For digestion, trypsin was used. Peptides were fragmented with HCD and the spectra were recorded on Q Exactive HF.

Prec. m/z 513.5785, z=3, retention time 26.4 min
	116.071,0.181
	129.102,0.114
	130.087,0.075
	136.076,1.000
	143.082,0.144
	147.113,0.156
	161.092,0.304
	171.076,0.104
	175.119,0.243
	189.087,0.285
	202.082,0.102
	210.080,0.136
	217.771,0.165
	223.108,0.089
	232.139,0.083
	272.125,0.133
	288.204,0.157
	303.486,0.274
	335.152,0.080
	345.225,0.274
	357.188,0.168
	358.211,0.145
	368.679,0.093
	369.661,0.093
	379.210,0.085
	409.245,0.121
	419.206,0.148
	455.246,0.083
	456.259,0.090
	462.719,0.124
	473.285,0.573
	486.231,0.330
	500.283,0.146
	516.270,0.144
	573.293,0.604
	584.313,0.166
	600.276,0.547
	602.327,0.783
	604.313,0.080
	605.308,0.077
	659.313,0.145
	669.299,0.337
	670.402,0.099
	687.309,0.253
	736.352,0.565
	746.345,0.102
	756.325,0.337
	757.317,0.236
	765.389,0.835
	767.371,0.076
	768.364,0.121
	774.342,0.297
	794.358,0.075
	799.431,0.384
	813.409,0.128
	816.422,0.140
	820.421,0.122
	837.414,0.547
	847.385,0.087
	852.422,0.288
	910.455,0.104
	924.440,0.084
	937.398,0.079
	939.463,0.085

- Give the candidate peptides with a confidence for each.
  RAEENSSYEQGIR
Confidence: very high

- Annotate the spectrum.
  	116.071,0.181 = unknown
	129.102,0.114 = unknown
	130.087,0.075 = unknown
	136.076,1.000 = immonium Y
	143.082,0.144 = unknown
	147.113,0.156 = unknown
	161.092,0.304 = unknown
	171.076,0.104 = unknown
	175.119,0.243 = y1
	189.087,0.285 = unknown
	202.082,0.102 = internal NS
	210.080,0.136 = unknown
	217.771,0.165 = unknown
	223.108,0.089 = unknown
	232.139,0.083 = unknown
	272.125,0.133 = unknown
	288.204,0.157 = y2
	303.486,0.274 = unknown
	335.152,0.080 = b6-H2O++
	345.225,0.274 = y3
	357.188,0.168 = b3
	358.211,0.145 = unknown
	368.679,0.093 = unknown
	369.661,0.093 = unknown
	379.210,0.085 = unknown
	409.245,0.121 = unknown
	419.206,0.148 = unknown
	455.246,0.083 = unknown
	456.259,0.090 = y4-NH3
	462.719,0.124 = unknown
	473.285,0.573 = y4
	486.231,0.330 = b4
	500.283,0.146 = unknown
	516.270,0.144 = unknown
	573.293,0.604 = unknown
	584.313,0.166 = y5-H2O
	600.276,0.547 = b5
	602.327,0.783 = y5
	604.313,0.080 = unknown
	605.308,0.077 = unknown
	659.313,0.145 = a6
	669.299,0.337 = b6-H2O
	670.402,0.099 = unknown
	687.309,0.253 = b6
	736.352,0.565 = unknown
	746.345,0.102 = a7
	756.325,0.337 = b7-H2O
	757.317,0.236 = b7-NH3
	765.389,0.835 = y6
	767.371,0.076 = unknown
	768.364,0.121 = unknown
	774.342,0.297 = b7
	794.358,0.075 = unknown
	799.431,0.384 = unknown
	813.409,0.128 = unknown
	816.422,0.140 = unknown
	820.421,0.122 = unknown
	837.414,0.547 = unknown
	847.385,0.087 = unknown
	852.422,0.288 = y7
	910.455,0.104 = unknown
	924.440,0.084 = unknown
	937.398,0.079 = b8
	939.463,0.085 = y8
Probably co-isolated: TSTYGHFGR [z=2] - 189.087 = b2, 232.139 = y2, 379.210 = y3, 516.270 = y4, 573.293 = y5, 736.352 = y6, 924.440 = y8